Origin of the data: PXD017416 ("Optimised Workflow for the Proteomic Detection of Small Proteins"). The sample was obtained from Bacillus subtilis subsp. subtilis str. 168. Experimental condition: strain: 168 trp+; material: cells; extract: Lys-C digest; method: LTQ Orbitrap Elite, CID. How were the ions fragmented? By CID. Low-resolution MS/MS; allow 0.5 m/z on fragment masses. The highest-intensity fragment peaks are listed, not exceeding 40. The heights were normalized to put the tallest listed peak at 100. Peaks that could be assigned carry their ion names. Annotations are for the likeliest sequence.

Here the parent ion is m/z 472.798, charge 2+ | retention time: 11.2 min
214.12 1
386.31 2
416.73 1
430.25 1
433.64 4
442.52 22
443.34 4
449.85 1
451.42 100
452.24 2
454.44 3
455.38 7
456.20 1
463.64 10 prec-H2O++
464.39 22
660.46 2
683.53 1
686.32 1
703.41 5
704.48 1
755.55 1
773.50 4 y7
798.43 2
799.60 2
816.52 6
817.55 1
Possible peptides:
  K[Carbamyl]LTVKANK: 35%
  KLTVKANK[Carbamyl]: 20%
  KLTVK[Carbamyl]ANK: 20%
  [Carbamyl]-KLTVKANK: 15%
The fragments leave the site open.
Organism: Bacillus subtilis; Neutral mass: 943.581 Da